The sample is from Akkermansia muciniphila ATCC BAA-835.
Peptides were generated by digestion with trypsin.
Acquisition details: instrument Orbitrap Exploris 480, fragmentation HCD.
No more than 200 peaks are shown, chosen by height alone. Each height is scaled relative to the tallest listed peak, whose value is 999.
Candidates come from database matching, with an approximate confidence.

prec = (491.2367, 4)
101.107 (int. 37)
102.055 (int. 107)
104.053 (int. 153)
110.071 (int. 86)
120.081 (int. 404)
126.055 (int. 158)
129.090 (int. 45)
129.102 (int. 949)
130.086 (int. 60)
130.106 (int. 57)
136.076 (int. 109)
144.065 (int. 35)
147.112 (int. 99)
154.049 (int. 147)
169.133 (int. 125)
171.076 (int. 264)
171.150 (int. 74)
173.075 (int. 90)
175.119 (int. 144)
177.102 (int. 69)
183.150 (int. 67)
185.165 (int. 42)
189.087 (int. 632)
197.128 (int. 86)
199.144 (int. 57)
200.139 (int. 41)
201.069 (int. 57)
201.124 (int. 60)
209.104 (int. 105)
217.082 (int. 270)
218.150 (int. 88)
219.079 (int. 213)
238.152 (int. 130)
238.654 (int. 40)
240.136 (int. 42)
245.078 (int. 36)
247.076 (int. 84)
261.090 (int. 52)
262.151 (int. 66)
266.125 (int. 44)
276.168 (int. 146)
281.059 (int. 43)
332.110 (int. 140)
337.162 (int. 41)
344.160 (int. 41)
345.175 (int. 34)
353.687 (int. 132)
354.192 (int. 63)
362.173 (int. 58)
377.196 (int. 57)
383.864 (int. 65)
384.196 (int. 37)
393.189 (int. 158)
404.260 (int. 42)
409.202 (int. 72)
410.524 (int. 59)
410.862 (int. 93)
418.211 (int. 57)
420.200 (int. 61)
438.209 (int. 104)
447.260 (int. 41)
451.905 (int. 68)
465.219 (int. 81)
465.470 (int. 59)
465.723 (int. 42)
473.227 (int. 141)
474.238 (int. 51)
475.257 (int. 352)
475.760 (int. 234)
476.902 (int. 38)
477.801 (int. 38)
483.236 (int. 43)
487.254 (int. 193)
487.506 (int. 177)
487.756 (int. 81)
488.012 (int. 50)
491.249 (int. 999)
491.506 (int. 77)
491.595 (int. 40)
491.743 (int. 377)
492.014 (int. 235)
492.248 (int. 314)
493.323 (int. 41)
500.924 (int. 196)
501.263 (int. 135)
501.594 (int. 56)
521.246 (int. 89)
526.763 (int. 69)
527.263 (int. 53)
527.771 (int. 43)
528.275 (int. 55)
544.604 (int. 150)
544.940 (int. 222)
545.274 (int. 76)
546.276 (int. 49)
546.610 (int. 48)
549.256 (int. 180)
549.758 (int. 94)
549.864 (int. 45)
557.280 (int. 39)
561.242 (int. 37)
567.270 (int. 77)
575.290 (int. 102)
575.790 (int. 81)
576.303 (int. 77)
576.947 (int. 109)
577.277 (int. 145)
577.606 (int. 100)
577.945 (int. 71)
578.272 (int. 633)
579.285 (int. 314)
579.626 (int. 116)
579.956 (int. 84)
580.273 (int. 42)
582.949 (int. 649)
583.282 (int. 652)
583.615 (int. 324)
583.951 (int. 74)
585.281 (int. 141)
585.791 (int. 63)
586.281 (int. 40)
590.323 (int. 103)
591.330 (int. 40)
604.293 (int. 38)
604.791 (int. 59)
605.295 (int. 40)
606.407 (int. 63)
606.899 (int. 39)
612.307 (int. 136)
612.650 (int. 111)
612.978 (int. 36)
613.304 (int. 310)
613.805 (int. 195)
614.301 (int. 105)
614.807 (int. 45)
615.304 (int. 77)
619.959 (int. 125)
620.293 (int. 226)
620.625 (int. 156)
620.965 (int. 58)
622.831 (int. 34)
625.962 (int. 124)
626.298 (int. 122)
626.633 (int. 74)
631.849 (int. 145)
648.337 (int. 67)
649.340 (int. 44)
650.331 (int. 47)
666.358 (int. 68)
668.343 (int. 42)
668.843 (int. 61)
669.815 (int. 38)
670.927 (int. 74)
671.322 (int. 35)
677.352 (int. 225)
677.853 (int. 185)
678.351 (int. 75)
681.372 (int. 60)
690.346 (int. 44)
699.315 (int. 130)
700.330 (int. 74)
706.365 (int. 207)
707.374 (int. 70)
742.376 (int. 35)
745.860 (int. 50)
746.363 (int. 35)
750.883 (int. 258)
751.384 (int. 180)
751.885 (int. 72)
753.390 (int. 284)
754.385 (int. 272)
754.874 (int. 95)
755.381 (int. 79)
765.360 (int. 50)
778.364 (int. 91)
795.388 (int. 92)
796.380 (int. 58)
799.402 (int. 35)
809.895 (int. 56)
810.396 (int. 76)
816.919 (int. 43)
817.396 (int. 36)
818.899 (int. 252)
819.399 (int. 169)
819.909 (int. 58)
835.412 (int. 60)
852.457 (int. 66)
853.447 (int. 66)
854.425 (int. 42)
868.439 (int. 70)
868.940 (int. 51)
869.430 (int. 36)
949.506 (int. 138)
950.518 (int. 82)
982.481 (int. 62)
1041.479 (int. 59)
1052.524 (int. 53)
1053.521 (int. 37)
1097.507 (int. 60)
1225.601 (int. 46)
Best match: AHGATFNNPCPVYDAKTR - 99%
Calculated mass: 1960.9214 Da; Precursor mass error: -1.9 ppm; Intensity explained: 16%; Backbone bonds with an ion: 16 of 17; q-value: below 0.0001; Protein match: exo-alpha-sialidase (Amuc_0625, B2UPI5); Position in protein: 117-134; Organism: Akkermansia muciniphila; Residues the ladder does not order: A1-H2
What each peak is: immonium K = 101.107; immonium H = 110.071; immonium F = 120.081; immonium Y = 136.076; y1 = 175.119; b2 = 209.104; y4^2+ = 238.152; y4^2+ isotope = 238.654; b3 = 266.125; y2 = 276.168; b4 = 337.162; y6^2+ = 377.196; y10^3+ = 383.864; y10^3+ isotope = 384.196; y3 = 404.260; y7-NH3^2+ = 418.211; b5-H2O = 420.200; b5 = 438.209; y8^2+ = 475.257; y8^2+ isotope = 475.760; y9^2+ = 526.763; y9^2+ isotope = 527.263; a6 = 557.280; b6-H2O = 567.270; y10^2+ = 575.290; y10^2+ isotope = 575.790; b6 = 585.281; b6 isotope = 586.281; y5 = 590.323; y5 isotope = 591.330; a7 = 671.322; b7 = 699.315; y6 = 753.390; y7 = 852.457; y8 = 949.506; y8 isotope = 950.518; y9 = 1052.524; y9 isotope = 1053.521